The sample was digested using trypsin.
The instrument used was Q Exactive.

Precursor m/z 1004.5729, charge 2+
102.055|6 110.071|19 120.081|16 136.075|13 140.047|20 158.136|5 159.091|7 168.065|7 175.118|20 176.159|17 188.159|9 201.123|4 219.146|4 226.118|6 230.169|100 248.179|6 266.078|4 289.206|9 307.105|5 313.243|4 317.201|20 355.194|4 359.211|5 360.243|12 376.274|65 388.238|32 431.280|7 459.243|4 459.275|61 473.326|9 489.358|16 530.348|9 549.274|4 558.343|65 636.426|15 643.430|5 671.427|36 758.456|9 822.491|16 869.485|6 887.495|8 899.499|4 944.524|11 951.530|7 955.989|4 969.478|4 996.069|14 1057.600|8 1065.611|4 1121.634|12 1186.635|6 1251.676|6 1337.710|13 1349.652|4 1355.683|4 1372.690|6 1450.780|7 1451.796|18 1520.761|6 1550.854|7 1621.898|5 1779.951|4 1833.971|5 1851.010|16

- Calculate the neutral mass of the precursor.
  2007.131 Da [(m/z − 1.00728) × 2].

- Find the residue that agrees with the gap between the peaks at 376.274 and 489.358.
  Gap: 113.084 | Match: leucine or isoleucine (L/I) | Residue mass: 113.084

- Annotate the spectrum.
  230.169 [cleaved tag], 376.274 [y1], 558.343 [b4], 459.275 [b3], 671.427 [b5], 388.238 [b2], 317.201 [b1], 489.358 [y2], 120.081 [Imm-F], 822.491 [y5], 636.426 [y3], 1337.710 [y10], 1121.634 [y8], 360.243 [a2], 944.524 [b8], 530.348 [a4], 758.456 [b6], 289.206 [a1], 887.495 [b7], 1057.600 [b9], 951.530 [y6], 431.280 [a3], 1450.780 [y11], 869.485 [b7-H2O], 102.055 [Imm-E], 643.430 [a5], 201.123 [LS internal]

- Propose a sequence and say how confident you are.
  {"(tmt)-SAAVLSEGIEGEFIK(tmt)": 0.99}